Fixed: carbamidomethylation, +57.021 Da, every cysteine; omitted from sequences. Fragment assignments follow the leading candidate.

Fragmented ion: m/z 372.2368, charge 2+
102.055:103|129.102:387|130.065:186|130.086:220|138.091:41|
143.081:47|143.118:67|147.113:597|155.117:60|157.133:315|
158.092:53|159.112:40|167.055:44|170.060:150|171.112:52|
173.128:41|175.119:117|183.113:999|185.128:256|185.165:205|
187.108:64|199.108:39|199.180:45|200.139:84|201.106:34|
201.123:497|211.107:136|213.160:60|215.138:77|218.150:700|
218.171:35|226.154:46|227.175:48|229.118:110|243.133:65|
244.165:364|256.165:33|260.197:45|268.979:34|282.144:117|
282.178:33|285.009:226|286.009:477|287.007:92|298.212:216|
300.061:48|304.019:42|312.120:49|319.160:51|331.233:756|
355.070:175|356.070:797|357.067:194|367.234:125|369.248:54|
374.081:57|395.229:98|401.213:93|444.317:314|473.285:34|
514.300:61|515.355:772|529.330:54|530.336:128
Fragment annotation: 147.113 = y1 +K, 218.150 = y2 +A, 331.233 = y3 +L, 444.317 = y4 +L, 515.355 = y5 +A, 229.118 = b2 +EV, 129.102 = y1-H2O, 130.086 = y1-NH3, 200.139 = y2-H2O, 211.107 = b2-H2O, 282.144 = b3-H2O, 395.229 = b4-H2O, 102.055 = a1, 201.123 = a2, 298.212 = int(ALL), 369.248 = int(ALLA)
Possible sequences: {"EVALLAK": "98%"}
Modified residues: none
Calculated mass: 742.4589 Da
Precursor error: +0.2 ppm
Bond coverage: 5 of 6
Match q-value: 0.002
Measured neutral mass: 742.459 Da
Residues the ladder does not order: E1-V2

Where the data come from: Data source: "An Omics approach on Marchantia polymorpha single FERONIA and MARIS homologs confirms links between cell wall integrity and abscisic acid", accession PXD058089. The sample was sourced from Marchantia polymorpha. Sample details: run type: fraction series; material: thallus with rhizoids; pooled conditions: Tak-1, Tak-2, Mpfer-1, Mpmri-1; extract: strong cation exchange fractionation; fraction: SCX fraction 5. Proteins were cut into peptides with trypsin. Recorded with HCD fragmentation (instrument: Q Exactive Plus).